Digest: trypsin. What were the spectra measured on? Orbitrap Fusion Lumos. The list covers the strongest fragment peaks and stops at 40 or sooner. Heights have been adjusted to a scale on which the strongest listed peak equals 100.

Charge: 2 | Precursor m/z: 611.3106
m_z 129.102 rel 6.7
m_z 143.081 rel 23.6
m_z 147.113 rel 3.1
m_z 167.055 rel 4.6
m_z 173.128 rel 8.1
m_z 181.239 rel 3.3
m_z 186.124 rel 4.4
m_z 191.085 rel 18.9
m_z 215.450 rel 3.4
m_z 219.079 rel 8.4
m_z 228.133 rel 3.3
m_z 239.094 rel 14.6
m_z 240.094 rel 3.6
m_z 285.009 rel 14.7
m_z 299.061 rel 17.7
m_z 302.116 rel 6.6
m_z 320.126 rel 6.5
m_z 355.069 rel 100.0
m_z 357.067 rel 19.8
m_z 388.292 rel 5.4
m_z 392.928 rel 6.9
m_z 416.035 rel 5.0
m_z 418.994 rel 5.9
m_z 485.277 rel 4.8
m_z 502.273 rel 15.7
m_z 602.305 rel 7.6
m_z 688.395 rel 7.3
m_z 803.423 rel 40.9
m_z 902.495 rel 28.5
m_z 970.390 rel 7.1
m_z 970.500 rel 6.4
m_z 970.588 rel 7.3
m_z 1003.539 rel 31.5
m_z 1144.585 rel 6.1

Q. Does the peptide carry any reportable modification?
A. Modifications to report: none.

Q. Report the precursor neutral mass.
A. Neutral mass: 1220.607 Da; formula: (m/z − 1.00728) × 2.

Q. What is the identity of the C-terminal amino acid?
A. Residue: lysine (K).

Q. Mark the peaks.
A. y1-H2O at 129.102; y1 at 147.113; a2 at 191.085; b2 at 219.079; b3-H2O at 302.116; b3 at 320.126; y3 at 388.292; y9(2+) at 502.273; precursor-H2O(2+) at 602.305; y6 at 688.395; y7 at 803.423; y8 at 902.495; y9 at 1003.539

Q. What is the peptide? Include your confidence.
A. SMTVDNADKLK - almost certain, 99%

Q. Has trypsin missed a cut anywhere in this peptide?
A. 1, C-terminal to K9.